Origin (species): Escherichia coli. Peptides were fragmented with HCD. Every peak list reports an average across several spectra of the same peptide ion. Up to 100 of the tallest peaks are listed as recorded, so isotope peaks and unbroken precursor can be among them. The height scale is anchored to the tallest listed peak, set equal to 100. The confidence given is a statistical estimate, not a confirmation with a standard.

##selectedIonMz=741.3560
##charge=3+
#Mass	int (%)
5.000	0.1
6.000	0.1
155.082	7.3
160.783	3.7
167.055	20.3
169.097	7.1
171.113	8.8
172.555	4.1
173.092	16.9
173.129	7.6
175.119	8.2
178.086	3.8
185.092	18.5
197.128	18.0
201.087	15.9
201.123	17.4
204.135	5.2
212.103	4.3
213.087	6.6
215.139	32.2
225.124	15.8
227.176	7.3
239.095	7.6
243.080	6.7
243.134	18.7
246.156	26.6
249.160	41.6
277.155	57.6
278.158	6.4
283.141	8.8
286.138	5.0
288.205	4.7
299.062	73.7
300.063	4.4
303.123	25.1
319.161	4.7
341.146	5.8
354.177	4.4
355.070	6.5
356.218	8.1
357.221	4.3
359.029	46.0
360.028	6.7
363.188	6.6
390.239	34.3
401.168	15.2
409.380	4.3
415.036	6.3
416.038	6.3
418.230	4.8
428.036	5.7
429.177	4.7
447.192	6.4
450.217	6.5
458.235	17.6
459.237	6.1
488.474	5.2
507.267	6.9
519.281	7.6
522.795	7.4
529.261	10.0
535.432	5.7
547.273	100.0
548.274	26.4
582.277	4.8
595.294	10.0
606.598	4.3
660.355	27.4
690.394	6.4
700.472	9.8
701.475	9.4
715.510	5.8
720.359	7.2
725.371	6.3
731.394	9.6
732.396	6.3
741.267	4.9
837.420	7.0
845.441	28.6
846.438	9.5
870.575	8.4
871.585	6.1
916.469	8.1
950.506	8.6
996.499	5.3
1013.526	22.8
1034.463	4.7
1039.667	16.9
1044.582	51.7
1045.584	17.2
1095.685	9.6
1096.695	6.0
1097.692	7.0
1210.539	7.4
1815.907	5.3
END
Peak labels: 363.188 (y3 +TDK), 450.217 (y4 +S), 547.273 (y5 +P), 660.355 (y6 +L), 731.394 (y7 +A), 845.441 (y8 +N), 916.469 (y9 +A), 1013.526 (y10 +P), 507.267 (y10++), 277.155 (b2 +IY), 390.239 (b3 +L), 173.092 (y3-H2O++), 529.261 (y5-H2O), 996.499 (y10-NH3), 249.160 (a2), 283.141 (internal PAN), 286.138 (internal PST), 354.177 (internal PANA), 356.218 (internal LIE), 401.168 (internal PSTD), 519.281 (internal YLIE), 278.158 (b2 M+1), 357.221 (internal LIE M+1), 548.274 (y5 M+1), 732.396 (y7 M+1), 846.438 (y8 M+1)
Candidate peptides: {"IYLIEMESDDPANALPSTDK": "confident"}
PTMs: none
Calculated mass: 2221.0460 Da
Matched intensity: 39%
Bond coverage: 10 of 19